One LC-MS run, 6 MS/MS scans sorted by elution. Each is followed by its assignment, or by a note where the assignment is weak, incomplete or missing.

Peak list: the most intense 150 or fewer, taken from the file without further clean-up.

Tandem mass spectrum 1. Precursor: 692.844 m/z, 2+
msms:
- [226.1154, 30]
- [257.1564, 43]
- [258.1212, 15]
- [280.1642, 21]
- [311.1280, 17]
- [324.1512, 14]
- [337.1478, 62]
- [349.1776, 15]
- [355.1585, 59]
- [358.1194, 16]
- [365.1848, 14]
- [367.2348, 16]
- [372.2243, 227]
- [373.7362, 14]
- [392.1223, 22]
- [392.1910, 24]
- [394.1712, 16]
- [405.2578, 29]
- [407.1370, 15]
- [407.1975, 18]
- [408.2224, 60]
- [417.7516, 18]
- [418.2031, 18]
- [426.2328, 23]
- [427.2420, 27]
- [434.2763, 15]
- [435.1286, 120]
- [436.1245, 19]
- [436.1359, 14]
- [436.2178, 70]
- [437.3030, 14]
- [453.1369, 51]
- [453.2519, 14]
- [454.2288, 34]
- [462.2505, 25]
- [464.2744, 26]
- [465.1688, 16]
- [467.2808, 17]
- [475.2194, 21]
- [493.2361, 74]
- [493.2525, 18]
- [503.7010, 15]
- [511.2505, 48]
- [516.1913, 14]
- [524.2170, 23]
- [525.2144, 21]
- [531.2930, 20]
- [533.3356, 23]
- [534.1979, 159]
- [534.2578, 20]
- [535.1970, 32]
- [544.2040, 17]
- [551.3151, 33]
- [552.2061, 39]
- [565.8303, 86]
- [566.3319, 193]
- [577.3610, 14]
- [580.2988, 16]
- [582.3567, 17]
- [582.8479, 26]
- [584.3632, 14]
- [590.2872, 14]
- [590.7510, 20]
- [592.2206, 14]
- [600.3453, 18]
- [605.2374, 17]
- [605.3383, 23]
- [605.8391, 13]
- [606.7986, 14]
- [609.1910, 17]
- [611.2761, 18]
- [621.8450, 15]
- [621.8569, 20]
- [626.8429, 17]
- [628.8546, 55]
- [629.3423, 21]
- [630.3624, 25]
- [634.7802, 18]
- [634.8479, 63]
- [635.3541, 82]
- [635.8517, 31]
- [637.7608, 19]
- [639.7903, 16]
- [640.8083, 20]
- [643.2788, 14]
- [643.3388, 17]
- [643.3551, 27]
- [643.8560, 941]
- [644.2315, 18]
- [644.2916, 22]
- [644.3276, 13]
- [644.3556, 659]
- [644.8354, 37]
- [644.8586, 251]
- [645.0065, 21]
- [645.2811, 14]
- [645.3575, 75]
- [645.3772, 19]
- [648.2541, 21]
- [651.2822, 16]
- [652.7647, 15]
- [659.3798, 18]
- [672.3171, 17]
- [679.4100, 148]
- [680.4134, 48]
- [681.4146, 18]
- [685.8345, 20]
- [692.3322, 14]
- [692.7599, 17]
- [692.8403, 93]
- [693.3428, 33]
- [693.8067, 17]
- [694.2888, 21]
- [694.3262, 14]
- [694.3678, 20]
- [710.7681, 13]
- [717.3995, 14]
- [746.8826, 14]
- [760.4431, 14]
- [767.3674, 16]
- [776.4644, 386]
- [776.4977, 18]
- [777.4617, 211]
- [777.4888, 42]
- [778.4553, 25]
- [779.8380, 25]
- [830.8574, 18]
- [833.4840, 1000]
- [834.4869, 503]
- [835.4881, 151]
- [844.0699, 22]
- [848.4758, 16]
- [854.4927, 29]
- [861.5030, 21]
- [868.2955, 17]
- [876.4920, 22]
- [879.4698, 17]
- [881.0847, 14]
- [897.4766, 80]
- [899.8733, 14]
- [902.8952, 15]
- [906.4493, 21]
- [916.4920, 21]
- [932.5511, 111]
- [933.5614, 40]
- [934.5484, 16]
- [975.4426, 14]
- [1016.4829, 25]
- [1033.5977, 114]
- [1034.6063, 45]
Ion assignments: 372.22 y3 +PQK, 582.36 y5 +PL, 679.41 y6 +P, 776.46 y7 +P, 833.48 y8 +G, 932.55 y9 +V, 1033.60 y10 +T, 565.83 y11++ +P, 453.14 b4, 552.21 b5 +V, 600.35 y12-H3PO4++, 640.81 y12-NH3++, 355.16 b4-H3PO4, 435.13 b4-H2O, 454.23 b5-H3PO4, 534.20 b5-H2O, 511.25 b6-H3PO4, 643.86 p-H3PO4++, 692.84 p++, 226.12 PQ internal, 630.36 PPPLPQ internal, 436.14 b4-H2O isotope, 535.20 b5-H2O isotope, 680.41 y6 isotope, 681.41 y6 2nd isotope, 693.34 p++ isotope, 777.46 y7 isotope, 834.49 y8 isotope, 835.49 y8 2nd isotope, 933.56 y9 isotope, 1034.61 y10 isotope
Assignment: SS[Phospho]PTVGPPPLPQK (strong) or S[Phospho]SPTVGPPPLPQK (very weak)
Neutral mass: 1383.673 Da

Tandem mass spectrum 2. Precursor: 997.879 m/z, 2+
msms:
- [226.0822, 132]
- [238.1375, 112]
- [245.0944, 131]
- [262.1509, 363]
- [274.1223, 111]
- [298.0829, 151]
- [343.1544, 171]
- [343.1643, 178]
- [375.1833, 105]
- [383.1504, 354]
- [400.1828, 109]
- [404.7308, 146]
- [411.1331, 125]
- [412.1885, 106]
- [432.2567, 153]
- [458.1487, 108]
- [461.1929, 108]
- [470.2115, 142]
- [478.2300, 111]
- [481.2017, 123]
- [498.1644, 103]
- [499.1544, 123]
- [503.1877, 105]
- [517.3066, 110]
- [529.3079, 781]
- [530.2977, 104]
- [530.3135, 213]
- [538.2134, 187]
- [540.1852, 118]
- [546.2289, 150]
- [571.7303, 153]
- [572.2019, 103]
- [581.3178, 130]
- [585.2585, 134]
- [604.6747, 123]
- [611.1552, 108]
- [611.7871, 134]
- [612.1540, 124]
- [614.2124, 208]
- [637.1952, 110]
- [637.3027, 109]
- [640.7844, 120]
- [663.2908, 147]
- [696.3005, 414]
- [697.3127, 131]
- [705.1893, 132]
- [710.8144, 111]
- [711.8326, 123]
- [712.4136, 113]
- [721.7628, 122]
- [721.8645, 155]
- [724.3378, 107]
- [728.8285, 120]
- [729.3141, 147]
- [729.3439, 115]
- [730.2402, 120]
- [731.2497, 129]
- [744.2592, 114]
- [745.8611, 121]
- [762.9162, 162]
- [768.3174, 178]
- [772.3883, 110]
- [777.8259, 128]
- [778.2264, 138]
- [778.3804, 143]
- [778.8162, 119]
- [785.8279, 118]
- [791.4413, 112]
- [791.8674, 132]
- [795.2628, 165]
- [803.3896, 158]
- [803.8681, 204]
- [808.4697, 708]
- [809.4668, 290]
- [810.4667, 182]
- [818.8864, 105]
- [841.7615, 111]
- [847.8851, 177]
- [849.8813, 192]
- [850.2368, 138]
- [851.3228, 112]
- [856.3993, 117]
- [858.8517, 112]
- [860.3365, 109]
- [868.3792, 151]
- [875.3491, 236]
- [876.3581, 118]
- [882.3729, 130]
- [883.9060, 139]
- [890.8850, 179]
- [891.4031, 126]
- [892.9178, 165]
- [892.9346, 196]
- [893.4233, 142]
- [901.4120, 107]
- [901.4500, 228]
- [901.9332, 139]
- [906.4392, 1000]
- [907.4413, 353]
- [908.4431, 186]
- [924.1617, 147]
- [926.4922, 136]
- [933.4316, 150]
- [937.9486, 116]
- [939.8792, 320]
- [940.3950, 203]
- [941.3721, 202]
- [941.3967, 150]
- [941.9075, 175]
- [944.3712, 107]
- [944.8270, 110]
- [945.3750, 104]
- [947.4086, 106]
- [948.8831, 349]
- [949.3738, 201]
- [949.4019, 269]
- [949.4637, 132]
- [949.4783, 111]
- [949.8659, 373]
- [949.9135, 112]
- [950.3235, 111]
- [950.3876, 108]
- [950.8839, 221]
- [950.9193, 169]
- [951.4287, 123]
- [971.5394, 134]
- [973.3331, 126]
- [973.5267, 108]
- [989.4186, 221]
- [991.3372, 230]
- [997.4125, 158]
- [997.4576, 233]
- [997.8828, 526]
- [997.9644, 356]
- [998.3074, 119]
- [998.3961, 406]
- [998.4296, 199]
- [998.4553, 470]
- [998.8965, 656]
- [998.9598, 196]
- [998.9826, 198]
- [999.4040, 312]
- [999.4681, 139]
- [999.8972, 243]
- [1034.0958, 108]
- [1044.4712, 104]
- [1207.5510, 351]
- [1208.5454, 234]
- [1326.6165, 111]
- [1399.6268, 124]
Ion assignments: 262.15 y2 +SR, 432.26 y4 +AV, 529.31 y5 +P, 696.30 y6 +S[Phospho], 906.44 y8 +PI, 777.83 y14++, 498.16 b5, 808.47 y8-H3PO4, 971.54 y9-H3PO4, 1399.63 y13-H3PO4, 728.83 y14-H3PO4++, 343.16 b4-H3PO4, 400.18 b5-H3PO4, 991.34 b10-H3PO4, 948.88 p-H3PO4++, 997.88 p++, 546.23 PIS[Phospho]PA internal, 530.31 y5 isotope, 809.47 y8-H3PO4 isotope, 810.47 y8-H3PO4 2nd isotope, 907.44 y8 isotope, 908.44 y8 2nd isotope
Assignment: S[Phospho]SSVGS[Phospho]SSSYPIS[Phospho]PAVSR (very weak) or S[Phospho]SSVGSS[Phospho]SSYPIS[Phospho]PAVSR (very weak) or SSS[Phospho]VGS[Phospho]SSSYPIS[Phospho]PAVSR (very weak) or S[Phospho]SSVGSSS[Phospho]SYPIS[Phospho]PAVSR (very weak)
Neutral mass: 1993.743 Da

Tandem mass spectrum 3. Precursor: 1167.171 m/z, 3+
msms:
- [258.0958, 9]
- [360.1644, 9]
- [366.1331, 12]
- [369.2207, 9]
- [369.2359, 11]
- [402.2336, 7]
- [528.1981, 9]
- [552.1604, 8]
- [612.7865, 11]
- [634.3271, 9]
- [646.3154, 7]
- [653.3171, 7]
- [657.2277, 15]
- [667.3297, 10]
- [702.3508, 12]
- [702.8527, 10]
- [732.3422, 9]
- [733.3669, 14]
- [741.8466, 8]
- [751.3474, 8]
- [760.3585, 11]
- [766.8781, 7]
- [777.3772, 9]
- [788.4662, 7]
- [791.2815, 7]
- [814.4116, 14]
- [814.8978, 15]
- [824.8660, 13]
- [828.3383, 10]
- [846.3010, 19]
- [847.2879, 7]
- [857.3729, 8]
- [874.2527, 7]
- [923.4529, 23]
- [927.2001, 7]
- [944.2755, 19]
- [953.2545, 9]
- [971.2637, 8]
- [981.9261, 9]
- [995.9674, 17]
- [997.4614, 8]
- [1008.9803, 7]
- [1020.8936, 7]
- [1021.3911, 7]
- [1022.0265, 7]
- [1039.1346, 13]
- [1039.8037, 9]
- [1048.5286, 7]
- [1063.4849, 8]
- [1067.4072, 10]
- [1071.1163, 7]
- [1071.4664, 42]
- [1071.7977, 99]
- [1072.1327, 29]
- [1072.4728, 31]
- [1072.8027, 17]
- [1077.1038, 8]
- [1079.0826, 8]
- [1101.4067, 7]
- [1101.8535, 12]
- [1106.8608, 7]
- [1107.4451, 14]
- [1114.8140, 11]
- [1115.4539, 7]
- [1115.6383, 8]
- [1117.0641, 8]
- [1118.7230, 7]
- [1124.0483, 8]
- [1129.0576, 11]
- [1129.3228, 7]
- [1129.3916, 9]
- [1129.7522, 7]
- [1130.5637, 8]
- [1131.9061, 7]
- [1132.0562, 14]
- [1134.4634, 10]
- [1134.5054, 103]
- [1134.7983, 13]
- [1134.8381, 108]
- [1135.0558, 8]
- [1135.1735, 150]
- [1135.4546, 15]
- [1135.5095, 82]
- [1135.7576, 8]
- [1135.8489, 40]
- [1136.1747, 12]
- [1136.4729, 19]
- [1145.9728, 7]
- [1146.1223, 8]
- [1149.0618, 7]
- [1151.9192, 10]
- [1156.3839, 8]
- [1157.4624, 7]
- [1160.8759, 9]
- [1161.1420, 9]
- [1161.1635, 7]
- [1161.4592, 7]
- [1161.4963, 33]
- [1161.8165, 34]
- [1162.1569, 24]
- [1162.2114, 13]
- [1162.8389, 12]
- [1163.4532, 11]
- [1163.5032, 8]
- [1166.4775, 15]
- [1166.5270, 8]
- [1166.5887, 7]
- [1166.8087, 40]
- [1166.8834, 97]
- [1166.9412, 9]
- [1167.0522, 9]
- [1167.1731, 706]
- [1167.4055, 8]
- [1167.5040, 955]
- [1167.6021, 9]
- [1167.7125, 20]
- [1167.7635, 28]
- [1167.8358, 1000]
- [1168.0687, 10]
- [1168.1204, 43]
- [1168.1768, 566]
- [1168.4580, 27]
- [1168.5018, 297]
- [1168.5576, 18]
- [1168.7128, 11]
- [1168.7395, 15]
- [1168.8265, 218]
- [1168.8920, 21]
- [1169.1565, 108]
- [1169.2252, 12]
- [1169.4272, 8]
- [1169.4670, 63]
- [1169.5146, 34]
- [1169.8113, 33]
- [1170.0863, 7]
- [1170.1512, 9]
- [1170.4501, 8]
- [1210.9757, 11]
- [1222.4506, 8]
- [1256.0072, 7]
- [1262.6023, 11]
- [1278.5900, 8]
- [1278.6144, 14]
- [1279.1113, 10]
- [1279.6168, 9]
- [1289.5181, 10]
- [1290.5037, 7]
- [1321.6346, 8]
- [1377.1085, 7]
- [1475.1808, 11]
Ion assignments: 369.22 y3 +PPR, 923.45 y8, 653.32 y12++, 814.41 y16++, 995.97 y19++ +PVS[Phospho], 1278.61 y24++, 1071.47 y30+++, 552.16 b5, 944.28 b9, 1020.89 b19++, 1210.98 b23++, 1117.06 y22-H3PO4++, 846.30 b9-H3PO4, 1134.51 p-H3PO4+++, 1161.16 p-H2O+++, 1161.50 p-NH3+++, 1021.39 b19++ isotope, 1071.80 y30+++ isotope, 1072.13 y30+++ 2nd isotope, 1072.47 y30+++ 3rd isotope, 1134.84 p-H3PO4+++ isotope, 1135.17 p-H3PO4+++ 2nd isotope, 1135.51 p-H3PO4+++ 3rd isotope, 1279.11 y24++ isotope, 1279.62 y24++ 2nd isotope
Assignment: GTEPS[Phospho]PGGT[Phospho]PQPSRPVS[Phospho]PAGPPEGVPEEAQPPR (weak) or GT[Phospho]EPS[Phospho]PGGTPQPSRPVS[Phospho]PAGPPEGVPEEAQPPR (very weak) or GTEPS[Phospho]PGGT[Phospho]PQPS[Phospho]RPVSPAGPPEGVPEEAQPPR (very weak) or GT[Phospho]EPSPGGT[Phospho]PQPSRPVS[Phospho]PAGPPEGVPEEAQPPR (very weak)
Neutral mass: 3498.491 Da

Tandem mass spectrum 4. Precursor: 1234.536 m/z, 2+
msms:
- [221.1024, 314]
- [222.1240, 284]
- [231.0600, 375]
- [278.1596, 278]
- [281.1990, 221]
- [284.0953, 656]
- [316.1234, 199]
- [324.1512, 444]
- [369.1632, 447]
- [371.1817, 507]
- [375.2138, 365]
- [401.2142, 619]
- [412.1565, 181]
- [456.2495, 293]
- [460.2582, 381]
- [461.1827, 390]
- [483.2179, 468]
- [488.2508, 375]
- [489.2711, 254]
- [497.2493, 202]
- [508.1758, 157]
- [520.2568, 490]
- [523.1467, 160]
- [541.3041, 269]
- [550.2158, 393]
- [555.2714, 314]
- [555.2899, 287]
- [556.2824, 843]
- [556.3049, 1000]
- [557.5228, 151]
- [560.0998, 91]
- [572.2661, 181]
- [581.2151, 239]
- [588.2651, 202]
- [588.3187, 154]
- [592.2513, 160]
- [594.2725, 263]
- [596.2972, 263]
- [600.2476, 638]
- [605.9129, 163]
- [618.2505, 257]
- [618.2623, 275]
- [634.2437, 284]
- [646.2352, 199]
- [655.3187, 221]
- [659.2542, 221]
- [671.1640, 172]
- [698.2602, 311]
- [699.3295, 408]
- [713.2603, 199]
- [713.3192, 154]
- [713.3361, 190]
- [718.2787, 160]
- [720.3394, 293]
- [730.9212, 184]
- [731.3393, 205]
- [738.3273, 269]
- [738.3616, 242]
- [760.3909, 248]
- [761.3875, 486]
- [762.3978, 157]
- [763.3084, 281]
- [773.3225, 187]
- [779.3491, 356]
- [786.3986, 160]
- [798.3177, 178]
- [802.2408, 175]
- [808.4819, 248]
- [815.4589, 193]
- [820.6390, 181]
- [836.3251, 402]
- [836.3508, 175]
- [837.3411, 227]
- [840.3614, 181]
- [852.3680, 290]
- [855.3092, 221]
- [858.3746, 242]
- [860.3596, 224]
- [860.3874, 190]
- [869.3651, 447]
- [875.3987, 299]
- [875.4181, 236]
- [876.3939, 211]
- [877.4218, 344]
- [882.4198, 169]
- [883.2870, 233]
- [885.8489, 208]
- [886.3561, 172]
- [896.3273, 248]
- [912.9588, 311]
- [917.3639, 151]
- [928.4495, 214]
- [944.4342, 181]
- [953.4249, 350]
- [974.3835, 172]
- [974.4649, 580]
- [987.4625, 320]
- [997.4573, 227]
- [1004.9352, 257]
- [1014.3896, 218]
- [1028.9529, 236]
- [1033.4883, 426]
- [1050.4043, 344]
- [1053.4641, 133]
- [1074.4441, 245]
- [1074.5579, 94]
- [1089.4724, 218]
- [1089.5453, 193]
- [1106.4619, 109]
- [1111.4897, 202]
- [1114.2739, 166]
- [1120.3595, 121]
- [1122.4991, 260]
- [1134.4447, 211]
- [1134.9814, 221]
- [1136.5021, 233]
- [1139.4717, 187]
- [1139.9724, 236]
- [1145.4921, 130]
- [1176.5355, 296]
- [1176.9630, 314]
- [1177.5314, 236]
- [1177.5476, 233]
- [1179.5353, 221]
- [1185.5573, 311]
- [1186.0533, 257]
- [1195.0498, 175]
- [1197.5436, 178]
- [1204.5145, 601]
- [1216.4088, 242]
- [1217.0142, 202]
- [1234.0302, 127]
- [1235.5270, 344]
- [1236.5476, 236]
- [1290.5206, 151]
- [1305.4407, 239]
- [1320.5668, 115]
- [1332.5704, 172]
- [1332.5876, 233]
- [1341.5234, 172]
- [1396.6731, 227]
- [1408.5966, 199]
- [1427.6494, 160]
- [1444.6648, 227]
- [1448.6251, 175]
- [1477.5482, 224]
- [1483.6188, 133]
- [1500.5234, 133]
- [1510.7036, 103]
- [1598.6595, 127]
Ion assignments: 401.21 y3 +PER, 555.29 y5 +PG, 836.33 y8 +GGS[Phospho], 1074.44 y10 +TH, 618.25 b6, 731.34 b7 +I, 1136.50 b10 +QNY, 738.36 y8-H3PO4, 875.42 y9-H3PO4, 1033.49 y11-H3PO4, 1396.67 y14-H3PO4, 1510.70 y15-H3PO4, 860.36 y16-NH3++, 1111.49 y21-NH3++, 600.25 b6-H2O, 713.34 b7-H2O
Assignment: LDC[Carbamidomethyl]ASAIQNYLSGTHGGS[Phospho]PGPER isolated at M+1 (moderate)
Neutral mass: 2467.057 Da (M+1 peak)

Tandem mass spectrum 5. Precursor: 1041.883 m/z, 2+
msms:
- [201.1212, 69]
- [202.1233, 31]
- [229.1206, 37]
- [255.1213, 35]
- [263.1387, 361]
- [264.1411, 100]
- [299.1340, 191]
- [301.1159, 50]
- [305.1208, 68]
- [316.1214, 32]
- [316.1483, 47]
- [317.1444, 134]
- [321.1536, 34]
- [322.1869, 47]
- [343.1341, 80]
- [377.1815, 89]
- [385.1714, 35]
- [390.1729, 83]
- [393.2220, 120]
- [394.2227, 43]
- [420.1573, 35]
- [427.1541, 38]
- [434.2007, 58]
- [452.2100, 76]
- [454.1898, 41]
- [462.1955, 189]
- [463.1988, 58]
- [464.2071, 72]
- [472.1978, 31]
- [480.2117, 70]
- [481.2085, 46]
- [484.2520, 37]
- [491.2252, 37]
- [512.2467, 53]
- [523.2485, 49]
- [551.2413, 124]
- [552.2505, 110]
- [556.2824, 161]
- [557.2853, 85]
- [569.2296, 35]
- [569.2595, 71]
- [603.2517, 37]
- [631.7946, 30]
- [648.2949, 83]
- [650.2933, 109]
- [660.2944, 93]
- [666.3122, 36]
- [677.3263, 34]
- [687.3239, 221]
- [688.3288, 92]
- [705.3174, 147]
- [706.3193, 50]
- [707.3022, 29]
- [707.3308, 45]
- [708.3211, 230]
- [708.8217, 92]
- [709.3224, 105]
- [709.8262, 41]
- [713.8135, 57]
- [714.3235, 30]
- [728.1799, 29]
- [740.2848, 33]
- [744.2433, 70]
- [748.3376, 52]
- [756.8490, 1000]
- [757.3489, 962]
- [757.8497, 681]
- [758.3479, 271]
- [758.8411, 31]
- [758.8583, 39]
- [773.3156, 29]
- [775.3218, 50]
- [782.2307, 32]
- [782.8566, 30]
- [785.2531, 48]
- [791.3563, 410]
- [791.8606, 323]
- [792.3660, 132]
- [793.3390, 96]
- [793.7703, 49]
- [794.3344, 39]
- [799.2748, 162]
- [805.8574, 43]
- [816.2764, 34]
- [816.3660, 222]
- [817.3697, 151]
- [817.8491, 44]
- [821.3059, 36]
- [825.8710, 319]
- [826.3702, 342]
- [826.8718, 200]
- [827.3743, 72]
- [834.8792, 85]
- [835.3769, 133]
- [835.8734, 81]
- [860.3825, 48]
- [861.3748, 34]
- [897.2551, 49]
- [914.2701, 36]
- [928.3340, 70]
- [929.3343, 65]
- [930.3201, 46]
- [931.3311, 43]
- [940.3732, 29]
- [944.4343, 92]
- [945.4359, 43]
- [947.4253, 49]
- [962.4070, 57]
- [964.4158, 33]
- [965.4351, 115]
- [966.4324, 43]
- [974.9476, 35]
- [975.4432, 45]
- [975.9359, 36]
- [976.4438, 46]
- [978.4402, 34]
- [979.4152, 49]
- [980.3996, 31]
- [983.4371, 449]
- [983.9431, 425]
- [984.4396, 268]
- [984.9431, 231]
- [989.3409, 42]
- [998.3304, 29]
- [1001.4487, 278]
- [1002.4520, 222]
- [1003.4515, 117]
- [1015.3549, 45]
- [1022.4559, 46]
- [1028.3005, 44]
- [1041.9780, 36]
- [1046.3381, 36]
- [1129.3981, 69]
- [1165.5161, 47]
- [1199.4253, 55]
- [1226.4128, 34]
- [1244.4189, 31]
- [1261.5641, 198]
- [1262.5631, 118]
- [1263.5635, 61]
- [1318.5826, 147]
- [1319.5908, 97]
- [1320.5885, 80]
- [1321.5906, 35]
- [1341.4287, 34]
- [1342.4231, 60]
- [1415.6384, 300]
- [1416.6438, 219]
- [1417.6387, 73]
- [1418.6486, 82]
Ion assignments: 263.14 y2 +PF, 377.18 y3 +N, 491.23 y4 +N, 317.14 b3 +TQS, 480.21 b4 +Y, 793.34 b7 +PTD, 979.42 b8 +W, 299.13 b3-H2O, 462.20 b4-H2O, 660.29 b6-H2O, 775.32 b7-H2O, 264.14 y2 isotope, 463.20 b4-H2O isotope
Assignment: TQSYPTDWSDDES[Phospho]NNPF (weak) or TQSYPTDWS[Phospho]DDESNNPF (weak)
Neutral mass: 2081.751 Da

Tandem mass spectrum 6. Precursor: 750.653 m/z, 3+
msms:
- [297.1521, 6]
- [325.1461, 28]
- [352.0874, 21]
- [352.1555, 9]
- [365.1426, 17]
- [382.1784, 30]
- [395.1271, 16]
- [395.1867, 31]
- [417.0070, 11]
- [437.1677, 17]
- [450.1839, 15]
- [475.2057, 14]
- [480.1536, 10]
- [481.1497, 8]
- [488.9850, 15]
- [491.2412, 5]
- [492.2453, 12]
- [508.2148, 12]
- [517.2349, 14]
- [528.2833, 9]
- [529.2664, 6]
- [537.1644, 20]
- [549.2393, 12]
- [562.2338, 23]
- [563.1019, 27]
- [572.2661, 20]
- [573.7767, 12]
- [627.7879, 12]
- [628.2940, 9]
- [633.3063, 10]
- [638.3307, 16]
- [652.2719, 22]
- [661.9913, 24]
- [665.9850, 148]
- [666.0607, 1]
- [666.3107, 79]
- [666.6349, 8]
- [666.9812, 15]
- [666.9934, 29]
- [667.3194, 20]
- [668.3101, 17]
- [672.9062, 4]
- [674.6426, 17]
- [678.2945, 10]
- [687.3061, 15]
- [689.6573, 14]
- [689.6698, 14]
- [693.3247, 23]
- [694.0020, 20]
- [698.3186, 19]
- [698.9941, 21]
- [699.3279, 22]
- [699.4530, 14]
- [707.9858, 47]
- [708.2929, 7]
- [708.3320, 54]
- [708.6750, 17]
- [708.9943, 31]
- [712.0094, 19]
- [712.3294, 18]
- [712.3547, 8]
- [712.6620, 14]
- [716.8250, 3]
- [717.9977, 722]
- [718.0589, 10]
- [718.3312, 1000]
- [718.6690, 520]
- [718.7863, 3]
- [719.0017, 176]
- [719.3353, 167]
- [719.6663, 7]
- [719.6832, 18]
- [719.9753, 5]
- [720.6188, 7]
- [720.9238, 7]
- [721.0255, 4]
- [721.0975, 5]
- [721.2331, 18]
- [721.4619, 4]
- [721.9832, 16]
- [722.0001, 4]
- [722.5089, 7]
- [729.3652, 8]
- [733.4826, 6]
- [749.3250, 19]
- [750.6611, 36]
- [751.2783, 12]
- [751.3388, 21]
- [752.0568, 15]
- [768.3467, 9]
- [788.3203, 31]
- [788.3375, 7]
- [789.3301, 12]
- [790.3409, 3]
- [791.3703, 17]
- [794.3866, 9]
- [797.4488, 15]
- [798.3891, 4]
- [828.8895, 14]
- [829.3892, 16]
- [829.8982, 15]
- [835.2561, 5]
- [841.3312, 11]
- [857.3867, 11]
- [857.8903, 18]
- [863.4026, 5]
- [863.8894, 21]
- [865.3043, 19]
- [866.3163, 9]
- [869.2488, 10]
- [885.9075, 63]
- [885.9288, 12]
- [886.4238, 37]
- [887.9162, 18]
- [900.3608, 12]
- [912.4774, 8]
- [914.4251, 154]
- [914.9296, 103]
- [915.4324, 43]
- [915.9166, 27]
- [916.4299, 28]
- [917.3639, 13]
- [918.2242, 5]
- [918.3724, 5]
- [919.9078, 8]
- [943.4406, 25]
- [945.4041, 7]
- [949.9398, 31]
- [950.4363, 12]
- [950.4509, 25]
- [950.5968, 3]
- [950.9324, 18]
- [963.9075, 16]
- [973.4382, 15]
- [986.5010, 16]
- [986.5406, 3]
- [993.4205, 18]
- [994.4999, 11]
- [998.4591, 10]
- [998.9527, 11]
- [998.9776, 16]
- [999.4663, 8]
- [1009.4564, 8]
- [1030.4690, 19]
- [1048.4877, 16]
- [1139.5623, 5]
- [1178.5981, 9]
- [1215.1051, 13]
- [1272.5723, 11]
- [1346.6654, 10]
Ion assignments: 491.24 y4, 788.32 y6 +HC[Carbamidomethyl], 917.36 y7 +E, 572.27 y9++ +LL, 1272.57 y10 +E, 693.32 y11++ +L, 828.89 y14++ +AEA, 857.39 y15++ +G, 885.91 y16++ +G, 914.43 y17++ +G, 949.94 y18++ +A, 998.46 y19++ +P, 352.09 b3 +SS[Phospho]P, 480.15 b5 +AG, 537.16 b6 +G, 865.30 b10, 450.18 y7-H2O++, 627.79 y10-H2O++, 325.15 b4-H3PO4, 1009.46 b12-H3PO4, 718.00 p-H3PO4+++, 628.29 y10-H2O++ isotope, 718.33 p-H3PO4+++ isotope, 718.67 p-H3PO4+++ 2nd isotope, 719.00 p-H3PO4+++ 3rd isotope, 789.33 y6 isotope, 829.39 y14++ isotope, 829.90 y14++ 2nd isotope, 857.89 y15++ isotope, 914.93 y17++ isotope, 915.43 y17++ 2nd isotope, 918.37 y7 isotope, 950.44 y18++ isotope, 950.93 y18++ 2nd isotope, 998.95 y19++ isotope
Assignment: SS[Phospho]PAGGGAEALELLEHC[Carbamidomethyl]GVC[Carbamidomethyl]R (weak) or S[Phospho]SPAGGGAEALELLEHC[Carbamidomethyl]GVC[Carbamidomethyl]R (weak)
Neutral mass: 2248.937 Da

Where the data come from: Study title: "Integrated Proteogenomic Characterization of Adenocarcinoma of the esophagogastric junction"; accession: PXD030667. The biological source of the sample is Homo sapiens. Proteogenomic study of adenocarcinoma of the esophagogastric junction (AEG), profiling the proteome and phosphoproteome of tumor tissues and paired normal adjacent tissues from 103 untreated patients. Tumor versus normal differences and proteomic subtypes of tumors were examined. Digestion was done with trypsin. Instrument of acquisition: autoflex.